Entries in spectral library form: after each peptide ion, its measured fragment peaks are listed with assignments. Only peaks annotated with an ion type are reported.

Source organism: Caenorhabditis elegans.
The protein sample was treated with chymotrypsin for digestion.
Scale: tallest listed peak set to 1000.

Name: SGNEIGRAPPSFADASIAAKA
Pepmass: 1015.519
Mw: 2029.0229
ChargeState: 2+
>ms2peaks
200.14;212 [y2-H2O], 218.15;327 [y2], 244.09;58 [int. NE]
259.10;59 [b3], 271.18;44 [y3-H2O], 289.19;174 [y3]
334.14;40 [int. FAD], 360.23;165 [y4], 388.15;166 [b4]
473.31;43 [y5], 501.23;60 [b5], 518.23;42 [int. PSFAD]
560.34;44 [y6], 615.28;206 [int. PPSFAD], 631.38;53 [y7]
714.36;297 [b7], 757.40;187 [a8], 768.37;36 [b8-NH3]
785.39;579 [b8], 871.43;45 [b18++], 882.44;122 [b9]
1038.53;42 [a11], 1048.52;55 [b11-H2O], 1066.53;189 [b11]
1185.61;86 [a12], 1195.59;120 [b12-H2O], 1213.60;274 [b12]
1245.65;92 [y13], 1256.64;122 [a13], 1284.64;281 [b13]
1399.66;1000 [b14], 1470.70;289 [b15], 1539.72;455 [b16-H2O]
1557.73;450 [b16], 1642.83;419 [a17], 1670.82;132 [b17]
1713.86;261 [a18], 1741.85;219 [b18], 1784.89;339 [a19]
1812.89;184 [b19]
Confidence: 0.99

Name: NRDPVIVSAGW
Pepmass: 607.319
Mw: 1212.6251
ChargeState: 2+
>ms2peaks
159.08;80 [int. SA], 159.09;251 [W immonium], 169.10;68 [int. VS-H2O]
185.16;36 [int. VI-CO], 187.09;29 [y1-H2O], 187.11;35 [int. VS]
205.10;685 [y1], 213.16;37 [int. VI], 216.10;172 [int. SAG]
244.11;145 [y2-H2O], 254.13;61 [b2-NH3], 262.12;1000 [y2]
271.15;65 [b2], 315.17;52 [int. VSAG], 333.16;75 [y3]
348.20;93 [b6++], 369.15;62 [b3-NH3], 386.18;263 [b3]
402.18;51 [y4-H2O], 420.19;78 [y4], 466.21;29 [b4-NH3]
483.23;53 [b4], 519.26;27 [y5], 554.31;166 [a5]
565.27;73 [b5-NH3], 582.30;774 [b5], 667.39;380 [a6]
678.36;41 [b6-NH3], 695.39;988 [b6], 766.46;432 [a7]
777.43;39 [b7-NH3], 794.45;490 [b7], 853.49;107 [a8]
863.48;283 [b8-H2O], 881.48;279 [b8], 924.53;549 [a9]
952.52;330 [b9], 981.55;230 [a10], 1009.54;585 [b10]
Confidence: 0.99

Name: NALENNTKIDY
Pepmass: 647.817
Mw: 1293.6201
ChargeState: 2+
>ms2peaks
136.08;425 [Y immonium], 158.09;1000 [a2], 182.08;341 [y1]
186.09;742 [b2], 281.16;151 [b3-H2O], 297.11;204 [y2]
299.17;647 [b3], 330.14;123 [int. NNT], 538.29;184 [y4]
867.42;111 [y7]
Confidence: 0.99

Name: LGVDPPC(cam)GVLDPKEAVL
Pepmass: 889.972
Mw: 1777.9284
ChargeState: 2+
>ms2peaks
171.11;79 [b2], 185.09;24 [int. DP-CO], 201.09;59 [int. EA]
213.09;22 [int. DP], 226.15;155 [int. PK], 229.12;22 [int. LD]
231.17;25 [y2], 258.09;44 [int. PC(cam)], 270.18;54 [b3]
272.12;49 [int. GVD], 355.14;41 [int. PPC(cam)], 355.20;84 [int. PKE]
385.21;127 [b4], 412.17;25 [int. PPC(cam)G], 414.18;40 [int. PC(cam)GV]
426.23;152 [int. PKEA], 454.27;27 [a5], 482.26;36 [b5]
511.23;110 [int. PPC(cam)GV], 525.30;233 [int. PKEAV], 527.27;32 [int. PC(cam)GVL]
624.32;144 [int. PPC(cam)GVL], 638.39;27 [y6-H2O], 642.29;167 [int. PC(cam)GVLD]
656.40;332 [y6], 739.35;1000 [b7], 753.42;59 [y7-H2O]
796.37;28 [b8], 895.44;44 [b9], 1297.68;92 [y12]
1394.74;220 [y13]
Confidence: 0.99

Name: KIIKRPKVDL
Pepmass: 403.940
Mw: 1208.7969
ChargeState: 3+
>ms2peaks
132.10;374 [y1], 225.16;177 [b2-NH3], 229.12;102 [y2-H2O]
242.19;109 [b2], 247.13;319 [y2], 325.22;155 [int. PKV]
398.29;182 [int. IKR], 440.25;96 [int. PKVD], 510.35;161 [int. KRPK]
571.35;119 [y5], 727.45;145 [y6], 736.52;343 [b6]
837.53;781 [y7-H2O], 847.59;93 [b7-NH3], 855.54;1000 [y7]
945.68;58 [b8-H2O], 950.62;524 [y8-H2O], 968.63;695 [y8]
1061.69;137 [b9-NH3], 1081.71;201 [y9]
Confidence: 0.99